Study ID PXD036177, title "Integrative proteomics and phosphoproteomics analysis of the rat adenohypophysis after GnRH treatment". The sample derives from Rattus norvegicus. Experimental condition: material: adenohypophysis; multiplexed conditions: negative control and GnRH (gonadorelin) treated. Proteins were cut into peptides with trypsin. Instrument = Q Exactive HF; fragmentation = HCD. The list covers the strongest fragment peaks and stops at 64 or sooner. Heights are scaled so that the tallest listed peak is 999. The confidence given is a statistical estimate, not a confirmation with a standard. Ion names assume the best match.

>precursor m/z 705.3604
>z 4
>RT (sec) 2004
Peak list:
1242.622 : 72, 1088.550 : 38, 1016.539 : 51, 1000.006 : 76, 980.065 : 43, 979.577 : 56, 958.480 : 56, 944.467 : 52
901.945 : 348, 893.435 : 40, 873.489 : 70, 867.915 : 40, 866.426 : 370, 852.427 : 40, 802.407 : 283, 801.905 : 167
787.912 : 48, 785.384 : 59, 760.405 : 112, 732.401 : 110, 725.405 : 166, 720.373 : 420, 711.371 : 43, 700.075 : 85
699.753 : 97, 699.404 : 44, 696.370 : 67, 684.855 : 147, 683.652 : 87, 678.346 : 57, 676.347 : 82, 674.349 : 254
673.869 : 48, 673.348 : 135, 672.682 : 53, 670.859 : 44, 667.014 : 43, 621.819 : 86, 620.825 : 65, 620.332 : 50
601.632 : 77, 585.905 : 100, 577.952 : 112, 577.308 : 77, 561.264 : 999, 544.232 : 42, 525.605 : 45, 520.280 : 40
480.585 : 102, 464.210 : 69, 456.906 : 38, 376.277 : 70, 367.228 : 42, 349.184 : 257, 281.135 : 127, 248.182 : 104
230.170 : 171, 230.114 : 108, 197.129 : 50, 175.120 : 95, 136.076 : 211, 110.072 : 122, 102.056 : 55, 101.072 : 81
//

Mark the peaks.
101.07: imm(Q)
102.06: imm(E)
110.07: imm(H)
136.08: imm(Y)
175.12: y1
230.11: int. TQ
230.17: intact tag
281.14: y5++
349.18: y3
367.23: b1
456.91: b10+++
464.21: y4
480.59: b11+++
544.23: y5-NH3
561.26: y5
577.31: b8++
577.95: b13+++
601.63: b14+++
620.83: b9++
674.35: y6
676.35: b10-NH3++
684.86: b10++
711.37: b11-H2O++
720.37: b11++
732.40: b4
785.38: y7-NH3
801.91: b12++
802.41: y7
866.43: b13++
893.44: b14-NH3++
901.95: b14++
958.48: b15++
1000.01: b16-H2O++
1016.54: y9

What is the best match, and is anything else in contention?
(+229.16)-HHLDLGHNSQAYEALTQIPDSSR [confident, 99%]

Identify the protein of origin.
Nucleoporin 160 (Nup160, D3ZBL6), residues 977 to 999.

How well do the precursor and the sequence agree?
Error in ppm: +4.5 (calculated m/z 705.3572).

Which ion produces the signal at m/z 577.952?
m/z 577.952 = b13+++; the first 13 residues (HHLDLGHNSQAYE), charge 3+.

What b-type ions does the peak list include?
b1, b4, b8, b9, b10, b11, b12, b13, b14 and b15.